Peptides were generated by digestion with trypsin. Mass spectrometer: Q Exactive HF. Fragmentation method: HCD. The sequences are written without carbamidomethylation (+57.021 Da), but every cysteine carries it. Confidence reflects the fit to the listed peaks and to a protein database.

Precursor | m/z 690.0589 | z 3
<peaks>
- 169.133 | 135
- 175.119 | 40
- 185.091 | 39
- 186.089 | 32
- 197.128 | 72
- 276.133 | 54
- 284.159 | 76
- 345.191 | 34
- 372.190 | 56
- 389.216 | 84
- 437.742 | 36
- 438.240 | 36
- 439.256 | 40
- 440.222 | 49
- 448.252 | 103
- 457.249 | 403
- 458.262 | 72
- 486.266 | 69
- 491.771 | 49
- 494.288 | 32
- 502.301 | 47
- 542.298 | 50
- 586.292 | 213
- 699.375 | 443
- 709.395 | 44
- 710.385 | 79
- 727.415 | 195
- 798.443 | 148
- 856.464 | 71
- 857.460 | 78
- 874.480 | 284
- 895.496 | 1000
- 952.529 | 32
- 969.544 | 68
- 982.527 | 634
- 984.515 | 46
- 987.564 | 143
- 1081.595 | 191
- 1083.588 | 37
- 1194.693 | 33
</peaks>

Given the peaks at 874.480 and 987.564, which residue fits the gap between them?
A difference of 113.084 is observed; it matches leucine or isoleucine (L/I), residue mass 113.084.

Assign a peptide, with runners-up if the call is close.
- QFLLGPAFLVSPVLEPNAR: almost certain

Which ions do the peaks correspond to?
internal-PV-CO at 169.133 | y1 at 175.119 | internal-SP at 185.091 | internal-NA at 186.089 | internal-PV at 197.128 | b2 at 276.133 | internal-VSP at 284.159 | b3-NH3 at 372.190 | b3 at 389.216 | internal-PVLE at 439.256 | y4-NH3 at 440.222 | y8++ at 448.252 | y4 at 457.249 | y9++ at 491.771 | b4 at 502.301 | b5-NH3 at 542.298 | y5 at 586.292 | y6 at 699.375 | b7-H2O at 709.395 | b7-NH3 at 710.385 | b7 at 727.415 | y7 at 798.443 | b8-H2O at 856.464 | b8-NH3 at 857.460 | b8 at 874.480 | y8 at 895.496 | b9-H2O at 969.544 | y9 at 982.527 | b9 at 987.564 | y10 at 1081.595

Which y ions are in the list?
y1, y4, y5, y6, y7, y8, y9 and y10.

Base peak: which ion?
The signal at m/z 895.496 is annotated y8: the last 8 residues (PVLEPNAR), charge 1+.

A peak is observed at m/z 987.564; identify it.
The identity of the m/z 987.564 peak is b9: the first 9 residues (QFLLGPAFL), charge 1+.

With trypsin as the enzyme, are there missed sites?
None present.